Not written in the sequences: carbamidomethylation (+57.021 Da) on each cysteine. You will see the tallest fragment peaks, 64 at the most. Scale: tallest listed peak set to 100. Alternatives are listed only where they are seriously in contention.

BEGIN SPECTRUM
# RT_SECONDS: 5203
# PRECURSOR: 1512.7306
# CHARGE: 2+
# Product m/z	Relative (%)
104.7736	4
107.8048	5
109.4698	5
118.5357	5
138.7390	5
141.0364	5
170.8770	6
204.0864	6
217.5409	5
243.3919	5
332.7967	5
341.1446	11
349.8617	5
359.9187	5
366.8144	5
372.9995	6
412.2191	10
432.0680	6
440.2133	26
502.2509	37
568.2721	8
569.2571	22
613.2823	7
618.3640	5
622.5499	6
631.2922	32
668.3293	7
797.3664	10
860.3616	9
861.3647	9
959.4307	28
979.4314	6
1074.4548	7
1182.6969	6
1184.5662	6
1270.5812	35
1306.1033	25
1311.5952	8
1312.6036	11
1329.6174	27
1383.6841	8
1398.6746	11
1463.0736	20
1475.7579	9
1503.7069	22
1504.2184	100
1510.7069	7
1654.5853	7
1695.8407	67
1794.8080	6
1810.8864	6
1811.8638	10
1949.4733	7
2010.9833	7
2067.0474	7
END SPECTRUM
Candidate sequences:
1) QGTAVEVEAESLDPTVKPVDVGGDEPEEK (0.90)
Molecular formula: C128H206N32O52
Matched intensity: 65%
Cleavages seen: 9 of 28
From protein: Nuclear autoantigenic sperm protein (NASP, P49321)
Organism: Homo sapiens
Residues whose order the peaks leave open: Q1-E10, S11-D13, P14-V16, P18-V19, G22-D24, P26-K29
Peaks accounted for:
p-NH3(2+): 1504.2184
y16: 1695.8407
y4: 502.2509
y12: 1270.5812
y5: 631.2922
y9: 959.4307
b13: 1329.6174
b5-NH3: 440.2133
b6-NH3: 569.2571
b4-NH3: 341.1446
b13-H2O+i: 1312.6036
y13: 1398.6746
b8-NH3: 797.3664
y8+i: 861.3647
y8: 860.3616
b6-H2O: 568.2721
b13-H2O: 1311.5952
y5-H2O: 613.2823
y10: 1074.4548
y19: 2010.9833
b7-NH3: 668.3293

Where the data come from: Taxonomy: Homo sapiens. The sample: strain: SH-SY5Y; material: cells; genotype: tetracycline-inducible TrkA expression, induced; treatment: NGF, unstimulated control (SILAC mix); method: Q Exactive, triple SILAC labelling; extract: whole proteome, fractionated; silac time points: 0, 24, 48 h; fraction: F2. The sample was digested using trypsin. Acquired with HCD fragmentation.